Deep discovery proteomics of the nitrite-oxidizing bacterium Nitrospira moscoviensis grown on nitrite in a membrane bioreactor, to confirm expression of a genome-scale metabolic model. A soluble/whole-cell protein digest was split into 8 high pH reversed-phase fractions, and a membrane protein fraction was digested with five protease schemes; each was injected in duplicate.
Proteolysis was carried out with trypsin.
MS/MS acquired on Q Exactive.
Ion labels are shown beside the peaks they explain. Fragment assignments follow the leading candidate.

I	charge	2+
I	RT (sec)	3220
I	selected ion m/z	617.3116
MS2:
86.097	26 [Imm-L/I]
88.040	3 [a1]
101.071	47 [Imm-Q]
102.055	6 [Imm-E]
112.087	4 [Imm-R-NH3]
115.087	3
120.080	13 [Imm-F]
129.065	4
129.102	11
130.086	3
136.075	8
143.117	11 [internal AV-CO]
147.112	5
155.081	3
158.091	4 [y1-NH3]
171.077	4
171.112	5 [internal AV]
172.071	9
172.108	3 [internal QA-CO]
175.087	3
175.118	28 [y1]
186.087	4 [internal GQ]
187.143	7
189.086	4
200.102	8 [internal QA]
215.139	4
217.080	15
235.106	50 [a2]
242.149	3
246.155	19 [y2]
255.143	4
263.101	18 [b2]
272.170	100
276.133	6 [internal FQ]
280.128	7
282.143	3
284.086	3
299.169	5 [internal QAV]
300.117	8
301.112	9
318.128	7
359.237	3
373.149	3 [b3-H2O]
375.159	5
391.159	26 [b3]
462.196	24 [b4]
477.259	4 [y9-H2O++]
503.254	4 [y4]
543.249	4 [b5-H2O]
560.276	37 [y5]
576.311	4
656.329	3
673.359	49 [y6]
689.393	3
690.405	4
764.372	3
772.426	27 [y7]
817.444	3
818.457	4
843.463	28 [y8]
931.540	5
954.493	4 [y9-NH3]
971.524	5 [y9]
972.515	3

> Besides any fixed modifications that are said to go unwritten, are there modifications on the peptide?
No.

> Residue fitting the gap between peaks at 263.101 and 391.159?
Between the peaks lies a gap of 128.058, matching glutamine (Q), for which the residue mass is 128.059.

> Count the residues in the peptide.
11 amino acid residues.

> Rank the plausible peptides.
DFQAVIGQEAR
Estimated confidence: near certain, 99%

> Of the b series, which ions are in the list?
b2, b3 and b4.

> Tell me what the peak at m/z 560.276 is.
That's y5 at m/z 560.276, in other words the last 5 residues (GQEAR), charge 1+.

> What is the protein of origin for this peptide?
Tryptophan synthase beta chain (trpB, A0A0K2GDL4), residues 188 to 198.